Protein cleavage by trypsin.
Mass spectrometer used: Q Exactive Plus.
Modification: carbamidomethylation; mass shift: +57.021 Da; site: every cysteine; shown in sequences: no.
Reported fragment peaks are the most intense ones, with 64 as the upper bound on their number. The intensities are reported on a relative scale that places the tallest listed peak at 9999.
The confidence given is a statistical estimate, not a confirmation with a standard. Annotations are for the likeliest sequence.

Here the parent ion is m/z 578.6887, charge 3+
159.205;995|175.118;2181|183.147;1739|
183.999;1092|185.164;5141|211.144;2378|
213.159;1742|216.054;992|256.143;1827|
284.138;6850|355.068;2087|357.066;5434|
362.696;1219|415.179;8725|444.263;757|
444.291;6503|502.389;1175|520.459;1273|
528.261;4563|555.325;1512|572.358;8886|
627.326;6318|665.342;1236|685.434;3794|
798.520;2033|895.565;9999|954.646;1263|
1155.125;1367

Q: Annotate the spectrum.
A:
mz,ion
175.118,y(1) +R
444.291,y(4) +GVL
572.358,y(5) +Q
685.434,y(6) +I
798.520,y(7) +L
895.565,y(8) +P
213.159,b(2) +IV
627.326,b(5) +PWM
555.325,y(5)-NH3
185.164,a(2)
183.147,internal PL-CO
211.144,internal PL
256.143,internal PW-CO
284.138,internal PW
415.179,internal PWM
528.261,internal PWMI

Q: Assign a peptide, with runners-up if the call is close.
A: IVPWMIVPLIQGVLR
Probability correct: 0.99

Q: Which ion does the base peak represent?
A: m/z 895.565 = y(8); the last 8 residues (PLIQGVLR), charge 1+.

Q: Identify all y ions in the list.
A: y1, y4, y5, y6, y7 and y8.

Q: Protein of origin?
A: Iron starvation induced protein (ISIP2A, B7FYL2), residues 376 to 390.